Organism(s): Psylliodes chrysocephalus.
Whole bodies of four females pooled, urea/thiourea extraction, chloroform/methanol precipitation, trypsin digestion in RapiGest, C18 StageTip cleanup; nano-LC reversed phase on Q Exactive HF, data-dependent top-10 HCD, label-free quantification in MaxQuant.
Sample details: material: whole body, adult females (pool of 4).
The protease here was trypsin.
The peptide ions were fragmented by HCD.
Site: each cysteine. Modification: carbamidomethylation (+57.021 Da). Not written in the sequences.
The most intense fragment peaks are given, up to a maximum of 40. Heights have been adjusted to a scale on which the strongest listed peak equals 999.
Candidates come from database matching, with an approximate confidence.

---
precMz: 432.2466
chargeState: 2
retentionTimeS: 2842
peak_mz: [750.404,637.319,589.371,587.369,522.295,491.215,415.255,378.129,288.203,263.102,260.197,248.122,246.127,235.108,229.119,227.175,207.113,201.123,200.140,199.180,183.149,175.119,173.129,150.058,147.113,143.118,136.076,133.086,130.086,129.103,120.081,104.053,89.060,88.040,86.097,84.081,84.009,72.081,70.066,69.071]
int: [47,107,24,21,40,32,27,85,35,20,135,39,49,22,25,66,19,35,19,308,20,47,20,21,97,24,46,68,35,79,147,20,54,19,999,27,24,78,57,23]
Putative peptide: ILDFDIK, 95%
PTMs: none
Monoisotopic mass: 862.4800 Da
Mass error: -1.6 ppm
Share of listed intensity explained: 76%
Bonds covered: 5 of 6
Precursor neutral mass: 862.479 Da
Residues the ladder does not order: F4-D5
Assigned peaks:
84.081 → imm(K-NH3)
86.097 → imm(L/I)
88.040 → imm(D)
120.081 → imm(F)
129.103 → y1-H2O+
130.086 → y1-NH3+
147.113 → y1+
199.180 → a2+
201.123 → internal-LD-CO
227.175 → b2+
229.119 → internal-LD
235.108 → internal-DF-CO
260.197 → y2+
263.102 → internal-DF
378.129 → internal-DFD
491.215 → internal-LDFD
522.295 → y4+
637.319 → y5+
750.404 → y6+